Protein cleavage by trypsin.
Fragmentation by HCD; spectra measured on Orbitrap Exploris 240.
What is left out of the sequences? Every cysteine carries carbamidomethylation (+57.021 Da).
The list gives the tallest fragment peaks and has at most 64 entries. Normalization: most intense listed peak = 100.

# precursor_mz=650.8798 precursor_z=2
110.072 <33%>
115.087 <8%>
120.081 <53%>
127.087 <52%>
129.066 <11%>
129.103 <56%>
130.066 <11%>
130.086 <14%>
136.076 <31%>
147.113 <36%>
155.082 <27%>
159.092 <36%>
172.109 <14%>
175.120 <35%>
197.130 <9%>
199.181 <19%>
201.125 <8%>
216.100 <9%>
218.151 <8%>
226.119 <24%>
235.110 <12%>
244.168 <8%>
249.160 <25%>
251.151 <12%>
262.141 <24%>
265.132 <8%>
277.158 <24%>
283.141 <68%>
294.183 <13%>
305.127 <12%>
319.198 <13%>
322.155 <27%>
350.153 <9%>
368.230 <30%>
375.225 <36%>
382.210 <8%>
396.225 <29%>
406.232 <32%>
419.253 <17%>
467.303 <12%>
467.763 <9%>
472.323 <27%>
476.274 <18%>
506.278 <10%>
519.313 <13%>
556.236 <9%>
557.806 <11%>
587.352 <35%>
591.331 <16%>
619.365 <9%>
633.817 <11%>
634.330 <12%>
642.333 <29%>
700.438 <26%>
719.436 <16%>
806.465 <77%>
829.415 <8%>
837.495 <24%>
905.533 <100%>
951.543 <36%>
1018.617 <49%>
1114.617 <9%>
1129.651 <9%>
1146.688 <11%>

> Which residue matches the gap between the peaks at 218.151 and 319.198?
With a residue mass of 101.048, threonine (T) matches the gap of 101.047.

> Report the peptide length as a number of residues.
It contains 13 residues.

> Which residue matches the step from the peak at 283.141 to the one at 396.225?
The step is 113.084; leucine or isoleucine (L/I) has residue mass 113.084 and matches it.

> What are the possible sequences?
GPQIVSSIISTAK 99%

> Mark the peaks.
| m/z | ion |
|---|---|
| 127.09 | a2+ |
| 129.10 | y1-H2O+ |
| 130.09 | y1-NH3+ |
| 147.11 | y1+ |
| 155.08 | b2+ |
| 201.13 | y2-NH3+ |
| 218.15 | y2+ |
| 265.13 | b3-H2O+ |
| 283.14 | b3+ |
| 319.20 | y3+ |
| 368.23 | a4+ |
| 396.23 | b4+ |
| 406.23 | y4+ |
| 519.31 | y5+ |
| 719.44 | y7+ |
| 806.47 | y8+ |
| 905.53 | y9+ |
| 1018.62 | y10+ |
| 1129.65 | y11-NH3+ |

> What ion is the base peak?
The peak at m/z 905.533 is the ion y9+, which here means the last 9 residues (VSSIISTAK), charge 1+.

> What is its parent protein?
Magnesium-chelatase subunit ChlH, chloroplastic (CHLH, Q9FNB0), residues 755 to 767; number of other genes with the same peptide: 1.

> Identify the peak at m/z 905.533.
The identity of the m/z 905.533 peak is y9+: the last 9 residues (VSSIISTAK), charge 1+.